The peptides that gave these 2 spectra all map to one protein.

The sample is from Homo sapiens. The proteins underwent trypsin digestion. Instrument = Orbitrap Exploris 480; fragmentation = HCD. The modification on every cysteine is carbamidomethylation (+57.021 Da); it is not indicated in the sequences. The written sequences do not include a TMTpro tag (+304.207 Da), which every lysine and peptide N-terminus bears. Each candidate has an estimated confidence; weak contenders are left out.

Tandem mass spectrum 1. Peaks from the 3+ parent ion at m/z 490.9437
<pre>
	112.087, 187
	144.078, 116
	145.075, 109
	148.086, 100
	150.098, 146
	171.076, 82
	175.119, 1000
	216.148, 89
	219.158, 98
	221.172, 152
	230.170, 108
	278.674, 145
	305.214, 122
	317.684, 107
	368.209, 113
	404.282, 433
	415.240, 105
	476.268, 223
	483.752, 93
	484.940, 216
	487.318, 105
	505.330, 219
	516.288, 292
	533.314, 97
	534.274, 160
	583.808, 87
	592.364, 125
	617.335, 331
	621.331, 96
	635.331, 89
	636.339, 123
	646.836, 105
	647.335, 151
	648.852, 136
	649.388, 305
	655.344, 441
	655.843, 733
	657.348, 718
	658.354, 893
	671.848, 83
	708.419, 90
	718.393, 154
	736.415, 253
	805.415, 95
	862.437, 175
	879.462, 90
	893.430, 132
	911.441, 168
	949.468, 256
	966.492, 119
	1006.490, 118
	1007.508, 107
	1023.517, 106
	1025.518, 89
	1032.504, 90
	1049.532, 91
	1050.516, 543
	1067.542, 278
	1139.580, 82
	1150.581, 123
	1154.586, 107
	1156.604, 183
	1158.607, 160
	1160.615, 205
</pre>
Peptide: VTSGSTTTTRR
How sure: high, 99%
Peaks accounted for: 112.087 [R-NH3 immonium], 175.119 [y1+], 305.214 [cleaved tag], 317.684 [y5++], 368.209 [y6++], 404.282 [b1+], 415.240 [y3-NH3+], 483.752 [y9++], 484.940 [p-H2O+++], 487.318 [b2-H2O+], 505.330 [b2+], 516.288 [y4-NH3+], 533.314 [y4+], 534.274 [y10++], 592.364 [b3+], 617.335 [y5-NH3+], 648.852 [b10++], 649.388 [b4+], 708.419 [a5+], 736.415 [b5+], 805.415 [y7-NH3+], 862.437 [y8-NH3+], 879.462 [y8+], 949.468 [y9-NH3+], 966.492 [y9+], 1049.532 [y10-H2O+], 1050.516 [y10-NH3+], 1067.542 [y10+]

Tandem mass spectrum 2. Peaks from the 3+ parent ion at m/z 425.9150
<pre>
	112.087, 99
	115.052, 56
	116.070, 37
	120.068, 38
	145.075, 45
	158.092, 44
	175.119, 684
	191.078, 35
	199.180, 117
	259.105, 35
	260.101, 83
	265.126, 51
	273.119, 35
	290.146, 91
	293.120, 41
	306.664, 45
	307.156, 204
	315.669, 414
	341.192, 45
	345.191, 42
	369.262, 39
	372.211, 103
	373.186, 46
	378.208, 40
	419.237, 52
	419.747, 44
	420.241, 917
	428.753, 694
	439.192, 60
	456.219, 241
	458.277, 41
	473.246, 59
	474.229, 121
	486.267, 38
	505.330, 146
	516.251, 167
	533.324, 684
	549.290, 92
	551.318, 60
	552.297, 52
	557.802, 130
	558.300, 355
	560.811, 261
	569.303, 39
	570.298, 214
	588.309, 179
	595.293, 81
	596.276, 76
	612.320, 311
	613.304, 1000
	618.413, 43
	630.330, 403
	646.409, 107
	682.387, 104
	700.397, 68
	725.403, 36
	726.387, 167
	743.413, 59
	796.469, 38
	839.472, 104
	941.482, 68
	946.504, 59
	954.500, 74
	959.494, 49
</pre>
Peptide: DLLPSRDR
How sure: high, 99%
Peaks accounted for: 112.087 [R-NH3 immonium], 158.092 [y1-NH3+], 175.119 [y1+], 273.119 [y2-NH3+], 290.146 [y2+], 306.664 [y5-H2O++], 307.156 [y5-NH3++], 315.669 [y5++], 341.192 [internal-PSR], 372.211 [y6++], 419.747 [y7-H2O++], 420.241 [b1+], 428.753 [y7++], 456.219 [internal-PSRD], 505.330 [a2+], 516.251 [y4-NH3+], 533.324 [b2+], 551.318 [b7++], 612.320 [y5-H2O+], 613.304 [y5-NH3+], 618.413 [a3+], 630.330 [y5+], 646.409 [b3+], 725.403 [y6-H2O+], 726.387 [y6-NH3+], 743.413 [y6+], 839.472 [y7-NH3+]

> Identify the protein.
Fibrinogen alpha chain (FGA, P02671).

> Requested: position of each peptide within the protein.
DLLPSRDR (211-218), VTSGSTTTTRR (449-459).

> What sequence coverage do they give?
19 of 866 residues; coverage 2%.